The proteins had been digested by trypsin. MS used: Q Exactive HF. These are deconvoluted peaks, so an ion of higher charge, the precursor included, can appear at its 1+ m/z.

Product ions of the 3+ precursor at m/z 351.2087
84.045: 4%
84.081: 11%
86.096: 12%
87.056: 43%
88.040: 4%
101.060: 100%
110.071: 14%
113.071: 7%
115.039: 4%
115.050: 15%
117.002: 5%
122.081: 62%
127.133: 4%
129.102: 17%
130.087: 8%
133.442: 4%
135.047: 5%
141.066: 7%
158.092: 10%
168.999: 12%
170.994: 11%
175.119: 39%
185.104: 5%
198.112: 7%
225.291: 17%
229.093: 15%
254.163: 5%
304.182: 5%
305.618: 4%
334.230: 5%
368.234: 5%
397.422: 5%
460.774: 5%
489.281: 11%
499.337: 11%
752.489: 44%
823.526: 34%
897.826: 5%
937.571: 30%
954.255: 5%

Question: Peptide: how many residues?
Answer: Residue count: 10.

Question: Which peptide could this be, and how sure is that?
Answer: GGNAPRPVKR (99%)

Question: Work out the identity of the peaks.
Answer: {"84.081": "immonium K-NH3", "87.056": "a2", "115.050": "b2", "158.092": "y1-NH3", "175.119": "y1", "229.093": "b3", "254.163": "PR internal", "368.234": "y6-NH3²⁺", "460.774": "y8-NH3²⁺", "489.281": "y9-NH3²⁺", "499.337": "y4", "752.489": "y6", "823.526": "y7", "937.571": "y8"}